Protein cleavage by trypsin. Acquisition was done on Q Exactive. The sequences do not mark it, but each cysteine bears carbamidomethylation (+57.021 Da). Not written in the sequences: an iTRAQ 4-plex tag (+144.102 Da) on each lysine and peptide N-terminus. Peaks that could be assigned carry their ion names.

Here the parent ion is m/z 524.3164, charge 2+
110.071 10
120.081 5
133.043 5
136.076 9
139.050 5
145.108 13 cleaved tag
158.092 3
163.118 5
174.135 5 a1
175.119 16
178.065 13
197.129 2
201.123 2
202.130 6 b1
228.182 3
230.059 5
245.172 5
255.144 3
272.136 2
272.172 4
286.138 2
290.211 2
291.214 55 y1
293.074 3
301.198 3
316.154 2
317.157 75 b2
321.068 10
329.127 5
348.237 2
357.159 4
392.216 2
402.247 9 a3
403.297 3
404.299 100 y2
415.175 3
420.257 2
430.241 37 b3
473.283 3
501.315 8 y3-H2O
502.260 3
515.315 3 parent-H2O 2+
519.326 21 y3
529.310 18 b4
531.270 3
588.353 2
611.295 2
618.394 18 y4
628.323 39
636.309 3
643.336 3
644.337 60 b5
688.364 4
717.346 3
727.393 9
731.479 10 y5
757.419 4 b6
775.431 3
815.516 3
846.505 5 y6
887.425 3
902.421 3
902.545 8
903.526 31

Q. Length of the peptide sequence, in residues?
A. It contains 7 residues.

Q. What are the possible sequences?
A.
* GDIVDIK	0.99

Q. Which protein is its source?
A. Large ribosomal subunit protein eL21 (Rpl21, O09167), residues 37 to 43.

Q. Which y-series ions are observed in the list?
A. y1, y2, y3, y4, y5 and y6.